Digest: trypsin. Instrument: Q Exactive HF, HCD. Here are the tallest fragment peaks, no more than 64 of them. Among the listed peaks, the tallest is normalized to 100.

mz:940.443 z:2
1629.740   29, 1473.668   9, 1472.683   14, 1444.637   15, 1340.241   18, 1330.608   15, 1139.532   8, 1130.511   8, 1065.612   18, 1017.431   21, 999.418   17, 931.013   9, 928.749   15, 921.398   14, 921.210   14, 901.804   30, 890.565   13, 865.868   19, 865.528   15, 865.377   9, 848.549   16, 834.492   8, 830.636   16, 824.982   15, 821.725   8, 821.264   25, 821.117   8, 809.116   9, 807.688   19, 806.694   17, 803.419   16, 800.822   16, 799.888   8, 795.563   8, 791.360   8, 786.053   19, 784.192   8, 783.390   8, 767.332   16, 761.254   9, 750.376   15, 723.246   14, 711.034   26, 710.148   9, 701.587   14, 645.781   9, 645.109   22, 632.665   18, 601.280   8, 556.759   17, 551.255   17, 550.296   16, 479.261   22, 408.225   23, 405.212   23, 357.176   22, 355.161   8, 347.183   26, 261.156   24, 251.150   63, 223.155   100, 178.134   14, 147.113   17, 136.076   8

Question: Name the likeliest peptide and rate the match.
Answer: HINADTDYSIAEAAFNK
Chance of being right: 99%

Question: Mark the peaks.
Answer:
a(2) 223.155
b(2) 251.150
y(15) 1629.740
b(3)-H2O 347.183
y(2) 261.156
y(3) 408.225
y(4) 479.261
b(9) 1017.431
b(5) 551.255
b(9)-H2O 999.418
y(1) 147.113
b(10)-H2O²⁺ 556.759
b(7) 767.332
y(5) 550.296
b(12) 1330.608
y(7) 750.376
b(14) 1472.683
b(11)²⁺ 601.280
Y immonium 136.076
b(10) 1130.511

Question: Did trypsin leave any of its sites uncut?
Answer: Missed sites: 0.

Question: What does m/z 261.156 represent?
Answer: The ion at m/z 261.156 is y(2), corresponding to the last 2 residues (NK), charge 1+.

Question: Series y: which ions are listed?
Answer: y1, y2, y3, y4, y5, y7 and y15.

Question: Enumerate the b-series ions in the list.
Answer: b2, b5, b7, b9, b10, b11, b12 and b14.